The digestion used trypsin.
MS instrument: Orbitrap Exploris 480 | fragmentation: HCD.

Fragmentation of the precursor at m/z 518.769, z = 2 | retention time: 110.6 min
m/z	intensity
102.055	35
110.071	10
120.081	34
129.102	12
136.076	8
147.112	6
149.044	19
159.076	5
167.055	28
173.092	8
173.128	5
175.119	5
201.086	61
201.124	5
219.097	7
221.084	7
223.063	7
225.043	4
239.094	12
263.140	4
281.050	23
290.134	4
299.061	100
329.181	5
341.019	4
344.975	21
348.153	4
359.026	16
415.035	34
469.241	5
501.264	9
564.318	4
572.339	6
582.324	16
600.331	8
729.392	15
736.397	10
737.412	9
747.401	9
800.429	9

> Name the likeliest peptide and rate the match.
TGLGTGLFAEA
Confidence: 0.99

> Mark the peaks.
201.086 (y2-H2O), 102.055 (immonium E), 120.081 (immonium F), 582.324 (b7-H2O), 729.392 (b8-H2O), 800.429 (b9-H2O), 747.401 (b8), 600.331 (b7), 219.097 (y2), 572.339 (a7), 329.181 (b4), 469.241 (b6-H2O), 159.076 (b2), 290.134 (y3), 348.153 (internal FAE)

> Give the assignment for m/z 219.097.
The peak at m/z 219.097 is y2: the last 2 residues (EA), charge 1+.